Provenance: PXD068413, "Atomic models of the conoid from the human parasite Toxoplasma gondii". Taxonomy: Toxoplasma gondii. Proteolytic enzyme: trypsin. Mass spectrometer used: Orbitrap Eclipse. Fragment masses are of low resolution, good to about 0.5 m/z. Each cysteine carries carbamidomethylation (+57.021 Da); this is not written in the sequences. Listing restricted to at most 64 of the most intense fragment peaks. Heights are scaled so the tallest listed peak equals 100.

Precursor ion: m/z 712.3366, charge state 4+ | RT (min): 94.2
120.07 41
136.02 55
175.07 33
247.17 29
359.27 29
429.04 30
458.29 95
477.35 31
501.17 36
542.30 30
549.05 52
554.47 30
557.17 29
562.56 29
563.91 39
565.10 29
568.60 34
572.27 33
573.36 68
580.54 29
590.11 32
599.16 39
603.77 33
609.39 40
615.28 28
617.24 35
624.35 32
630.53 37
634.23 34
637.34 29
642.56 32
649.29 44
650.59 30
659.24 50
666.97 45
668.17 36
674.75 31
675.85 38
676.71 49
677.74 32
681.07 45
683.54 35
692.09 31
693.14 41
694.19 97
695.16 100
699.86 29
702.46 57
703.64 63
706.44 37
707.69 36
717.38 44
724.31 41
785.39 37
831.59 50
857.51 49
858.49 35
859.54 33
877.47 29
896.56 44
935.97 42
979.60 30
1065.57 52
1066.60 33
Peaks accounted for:
- y1, 175.07
- y4, 458.29
- y5, 573.36
- y6, 702.46
- y7, 831.59
- y9, 1065.57
- y12++, 683.54
- b2, 247.17
- b12++, 692.09
- y9 iso1, 1066.60
Top hit: FVATFM[+15.9949]QEGELLVNSVSM[+15.9949]EEDPSVR, probability 90%
Error: +0.8 ppm | Matched intensity: 19% | Bond coverage: 9 of 24 | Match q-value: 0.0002 | Protein: CRAL/TRIO domain-containing protein (TGME49_297180, S8FEB8) | Location: 209-233 | Taxon: Toxoplasma gondii | Observed mass: 2845.317 Da